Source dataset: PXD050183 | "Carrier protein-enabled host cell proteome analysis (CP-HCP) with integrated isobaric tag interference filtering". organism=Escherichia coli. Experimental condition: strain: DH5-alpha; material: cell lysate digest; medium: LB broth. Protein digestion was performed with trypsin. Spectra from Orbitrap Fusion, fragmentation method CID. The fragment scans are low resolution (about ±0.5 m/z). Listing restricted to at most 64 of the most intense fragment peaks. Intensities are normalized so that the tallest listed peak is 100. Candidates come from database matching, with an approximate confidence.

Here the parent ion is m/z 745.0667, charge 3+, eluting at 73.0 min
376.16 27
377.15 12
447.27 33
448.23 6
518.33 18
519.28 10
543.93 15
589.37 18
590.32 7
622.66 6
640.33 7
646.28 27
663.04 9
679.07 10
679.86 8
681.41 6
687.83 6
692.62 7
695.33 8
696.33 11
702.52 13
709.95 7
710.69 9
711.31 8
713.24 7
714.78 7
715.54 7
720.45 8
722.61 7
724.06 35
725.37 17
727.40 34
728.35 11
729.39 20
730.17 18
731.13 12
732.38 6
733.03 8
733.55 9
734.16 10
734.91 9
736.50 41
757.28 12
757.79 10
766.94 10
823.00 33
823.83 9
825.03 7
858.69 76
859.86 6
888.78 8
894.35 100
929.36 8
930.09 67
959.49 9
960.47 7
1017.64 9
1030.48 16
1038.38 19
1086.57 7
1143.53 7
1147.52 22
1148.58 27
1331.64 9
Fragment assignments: 376.16 (y1); 447.27 (y2); 448.23 (y2+i); 518.33 (y3); 543.93 (y9²⁺); 589.37 (y4); 590.32 (y4+i); 646.28 (b4); 687.83 (b11²⁺); 702.52 (y5); 757.28 (b5-H2O or b13-H2O²⁺); 823.00 (b14²⁺); 858.69 (b15²⁺); 894.35 (y16²⁺ or b16²⁺); 929.36 (b17²⁺); 959.49 (b7); 960.47 (b7+i); 1086.57 (y9); 1147.52 (b9)
Candidate peptides:
- [+229.1629]-TDEAELAGMPESALAAAK[+229.1629]	0.99
Mods: a TMT 6/10/11-plex tag on the N-terminus and a TMT 6/10/11-plex tag on K18 | Calculated mass: 2232.1713 Da | Error: +3.1 ppm | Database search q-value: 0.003 | Observed mass: 2232.178 Da | Specificity: one end was not made by the enzyme | Residues the ladder does not order: T1-A4, E5-A7, G8-M9, P10-E11, S12-A13